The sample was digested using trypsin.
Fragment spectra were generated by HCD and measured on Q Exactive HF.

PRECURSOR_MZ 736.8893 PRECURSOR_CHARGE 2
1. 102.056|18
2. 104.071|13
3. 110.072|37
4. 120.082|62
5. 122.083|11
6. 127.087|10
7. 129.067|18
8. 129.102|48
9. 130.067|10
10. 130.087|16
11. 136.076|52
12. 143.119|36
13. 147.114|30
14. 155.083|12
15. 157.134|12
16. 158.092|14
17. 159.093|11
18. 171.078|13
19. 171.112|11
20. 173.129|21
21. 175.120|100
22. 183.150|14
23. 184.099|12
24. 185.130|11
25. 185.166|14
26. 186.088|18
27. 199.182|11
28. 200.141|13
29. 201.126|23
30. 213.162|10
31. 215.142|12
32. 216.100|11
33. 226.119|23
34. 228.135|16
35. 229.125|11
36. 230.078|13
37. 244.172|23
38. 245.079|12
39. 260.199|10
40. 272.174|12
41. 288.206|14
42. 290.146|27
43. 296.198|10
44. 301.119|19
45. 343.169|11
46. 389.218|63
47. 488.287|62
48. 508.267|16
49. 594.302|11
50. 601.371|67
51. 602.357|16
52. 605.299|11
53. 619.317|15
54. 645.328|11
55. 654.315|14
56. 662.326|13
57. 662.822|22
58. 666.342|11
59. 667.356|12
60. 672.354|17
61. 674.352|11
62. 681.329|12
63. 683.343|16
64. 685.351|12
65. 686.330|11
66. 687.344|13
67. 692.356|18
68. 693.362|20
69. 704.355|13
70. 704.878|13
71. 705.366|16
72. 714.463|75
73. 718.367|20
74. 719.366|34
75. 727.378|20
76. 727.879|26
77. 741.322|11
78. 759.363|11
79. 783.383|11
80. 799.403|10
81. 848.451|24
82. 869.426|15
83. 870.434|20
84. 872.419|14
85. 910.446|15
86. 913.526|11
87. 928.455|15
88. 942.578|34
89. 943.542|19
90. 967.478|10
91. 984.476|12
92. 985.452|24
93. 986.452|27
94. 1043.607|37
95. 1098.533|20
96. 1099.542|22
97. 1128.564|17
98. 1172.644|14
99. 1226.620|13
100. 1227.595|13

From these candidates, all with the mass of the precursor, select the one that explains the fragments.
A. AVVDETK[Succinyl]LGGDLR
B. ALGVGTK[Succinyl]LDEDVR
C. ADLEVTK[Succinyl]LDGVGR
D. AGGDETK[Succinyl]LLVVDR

D - AGGDETK[Succinyl]LLVVDR.

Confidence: 90%
Identified fragments: 175.12 = y1, 714.46 = y6, 601.37 = y5, 389.22 = y3, 488.29 = y4, 1043.61 = y8, 942.58 = y7, 290.15 = y2, 727.88 = prec-H2O++, 301.12 = b4, 186.09 = b3, 692.36 = y12-H2O++, 129.07 = b2, 102.06 = imm E, 1172.64 = y9, 158.09 = a3, 872.42 = b8, 230.08 = internal-GGD, 741.32 = b7-H2O, 967.48 = b9-H2O